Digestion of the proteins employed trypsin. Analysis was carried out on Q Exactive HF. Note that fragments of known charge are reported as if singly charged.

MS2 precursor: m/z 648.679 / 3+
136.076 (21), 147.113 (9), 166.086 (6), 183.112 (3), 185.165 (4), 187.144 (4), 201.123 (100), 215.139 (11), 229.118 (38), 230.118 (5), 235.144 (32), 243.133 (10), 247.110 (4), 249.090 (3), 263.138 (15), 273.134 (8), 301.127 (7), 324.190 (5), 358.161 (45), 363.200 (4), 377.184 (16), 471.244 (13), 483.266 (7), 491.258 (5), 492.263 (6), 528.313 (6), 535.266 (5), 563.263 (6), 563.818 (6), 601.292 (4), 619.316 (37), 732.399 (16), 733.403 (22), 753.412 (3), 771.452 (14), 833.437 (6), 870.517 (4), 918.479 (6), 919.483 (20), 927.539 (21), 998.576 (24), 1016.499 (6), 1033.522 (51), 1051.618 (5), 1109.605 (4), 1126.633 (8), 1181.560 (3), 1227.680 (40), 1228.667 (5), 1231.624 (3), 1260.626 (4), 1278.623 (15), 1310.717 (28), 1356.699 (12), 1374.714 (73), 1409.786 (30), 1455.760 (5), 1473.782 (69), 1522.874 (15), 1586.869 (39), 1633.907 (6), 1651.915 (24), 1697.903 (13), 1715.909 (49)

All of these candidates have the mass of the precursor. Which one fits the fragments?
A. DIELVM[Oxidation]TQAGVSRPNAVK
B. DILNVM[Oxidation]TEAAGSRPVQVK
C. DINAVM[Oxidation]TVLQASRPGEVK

The answer is A, DIELVM[Oxidation]TQAGVSRPNAVK.

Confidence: 99%
Explained peaks: y1 = 147.113, a2 = 201.123, internal IE-CO = 215.139, b2 = 229.118, internal IE = 243.133, internal VM[Oxidation] = 247.110, internal M[Oxidation]T = 249.090, b3 = 358.161, b4 = 471.244, y5 = 528.313, y11^2+ = 563.818, y7 = 771.452, y8 = 870.517, y9 = 927.539, y10 = 998.576, y11-NH3 = 1109.605, y11 = 1126.633, y12 = 1227.680, y13-CH4SO = 1310.717, y13-H2O = 1356.699, y13 = 1374.714, y14-CH4SO = 1409.786, y14-H2O = 1455.760, y14 = 1473.782, y15-CH4SO = 1522.874, y15 = 1586.869, y16-CH4SO = 1651.915, y16-H2O = 1697.903, y16 = 1715.909